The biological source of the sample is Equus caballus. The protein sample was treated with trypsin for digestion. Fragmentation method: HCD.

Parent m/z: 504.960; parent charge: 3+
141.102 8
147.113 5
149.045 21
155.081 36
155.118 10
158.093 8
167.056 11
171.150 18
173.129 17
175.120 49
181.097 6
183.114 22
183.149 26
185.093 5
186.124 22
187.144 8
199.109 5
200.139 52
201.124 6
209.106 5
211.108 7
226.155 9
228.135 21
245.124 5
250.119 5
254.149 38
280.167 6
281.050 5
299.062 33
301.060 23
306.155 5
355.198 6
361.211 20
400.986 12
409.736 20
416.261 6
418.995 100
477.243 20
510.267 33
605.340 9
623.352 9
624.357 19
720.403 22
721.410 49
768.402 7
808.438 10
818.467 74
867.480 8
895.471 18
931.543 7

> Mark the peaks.
175.12 y1 +R | 416.26 y4 +AIG | 624.36 y6 +AH | 721.41 y7 +P | 361.21 y7²⁺ | 818.47 y8 +P | 409.74 y8²⁺ | 931.54 y9 +L | 228.14 b2 +NI | 158.09 y1-NH3 | 211.11 b2-NH3 | 200.14 a2 | 254.15 internal PGV | 306.16 internal PAH | 355.20 internal TPGV

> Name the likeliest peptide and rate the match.
NITPGVLPPAHAIGR (99%)

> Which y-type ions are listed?
y1, y4, y6, y7, y8 and y9.

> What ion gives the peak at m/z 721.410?
The ion observed at m/z 721.410 is y7. It represents the last 7 residues (PAHAIGR), charge 1+.

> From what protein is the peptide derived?
N-acetyllactosaminide beta-1,6-N-acetylglucosaminyl-transferase (LOC100063291, A0A9L0R1I6), residues 213 to 227.